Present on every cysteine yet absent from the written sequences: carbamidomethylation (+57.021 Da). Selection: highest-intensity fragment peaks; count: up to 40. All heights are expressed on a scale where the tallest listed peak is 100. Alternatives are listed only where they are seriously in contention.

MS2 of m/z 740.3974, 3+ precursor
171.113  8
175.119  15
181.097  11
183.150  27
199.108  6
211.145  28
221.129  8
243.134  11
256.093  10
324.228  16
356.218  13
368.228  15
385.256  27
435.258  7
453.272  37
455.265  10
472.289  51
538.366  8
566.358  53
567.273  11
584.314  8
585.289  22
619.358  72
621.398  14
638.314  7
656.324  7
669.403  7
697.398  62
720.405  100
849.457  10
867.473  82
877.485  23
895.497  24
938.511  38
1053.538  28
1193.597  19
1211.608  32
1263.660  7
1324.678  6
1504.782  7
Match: PLLELMPTLGTDAFTFSPIR
Confidence: 0.99
Modified residues: none; Chemical formula: C103H163N23O29S; Precursor mass error: -0.2 ppm; Bond coverage: 15 of 19; From protein: Thiazole biosynthetic enzyme (SMACR_06409, A0A8S8ZIK3); Protein positions: 41-60; Taxon: Sordaria macrospora; Order taken from the database: P1-L2, P7-T8, G10-T11, P18-I19
Matched peaks:
171.113  8 LG internal
175.119  15 y1
181.097  11 PT-H2O internal
183.150  27 a2
199.108  6 PT internal
211.145  28 b2
221.129  8 unknown
243.134  11 LE internal
256.093  10 unknown
324.228  16 b3
356.218  13 LLE internal
368.228  15 y3-NH3
385.256  27 y3
435.258  7 b4-H2O
453.272  37 b4
455.265  10 y4-NH3
472.289  51 y4
538.366  8 unknown
566.358  53 b5
567.273  11 unknown
584.314  8 unknown
585.289  22 PTLGTD internal
619.358  72 y5
621.398  14 unknown
638.314  7 unknown
656.324  7 unknown
669.403  7 a6
697.398  62 b6
720.405  100 y6
849.457  10 y7-H2O
867.473  82 y7
877.485  23 b8-H2O
895.497  24 b8
938.511  38 y8
1053.538  28 y9
1193.597  19 y11-H2O
1211.608  32 y11
1263.660  7 b12-H2O
1324.678  6 unknown
1504.782  7 y14-H2O

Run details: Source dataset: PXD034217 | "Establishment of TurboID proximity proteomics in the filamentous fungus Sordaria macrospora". Sample from Sordaria macrospora. The sample: material: mycelium; medium: Sordaria Westergaard's medium with 50 nM biotin and 40 mg/L arginine; time: 4 days growth; treatment: biotin boost 10 µM, 30 min; extract: biotin affinity purification (Strep-Tactin). The protease used was trypsin. Acquired on Q Exactive HF. Charge deconvolution was applied to those fragments whose charge was readable.